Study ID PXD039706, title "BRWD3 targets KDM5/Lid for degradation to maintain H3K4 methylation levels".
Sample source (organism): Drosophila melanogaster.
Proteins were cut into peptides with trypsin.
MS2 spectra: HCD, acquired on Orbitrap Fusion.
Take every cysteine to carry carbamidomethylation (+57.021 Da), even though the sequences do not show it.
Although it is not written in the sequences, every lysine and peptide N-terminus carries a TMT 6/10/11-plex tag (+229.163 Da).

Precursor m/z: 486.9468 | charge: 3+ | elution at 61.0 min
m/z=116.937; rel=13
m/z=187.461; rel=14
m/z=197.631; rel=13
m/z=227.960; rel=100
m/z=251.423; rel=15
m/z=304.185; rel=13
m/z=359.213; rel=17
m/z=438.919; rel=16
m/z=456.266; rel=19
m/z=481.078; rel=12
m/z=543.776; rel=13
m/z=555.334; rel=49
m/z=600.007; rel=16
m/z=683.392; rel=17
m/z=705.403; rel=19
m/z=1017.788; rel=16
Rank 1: EPVQAVQVFGR (99%)
Mods: only the fixed ones; Formula: C63[13C]4H108N17[15N]O18; Calculated mass: 1457.8194 Da; Precursor error: -0.5 ppm; Matched intensity: 33%; Bonds covered: 5 of 10; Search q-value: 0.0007; Measured neutral mass: 1457.819 Da; Residues the ladder does not order: V6-R11
Annotation:
705.403,y6
359.213,b1
456.266,b2
555.334,b3
683.392,b4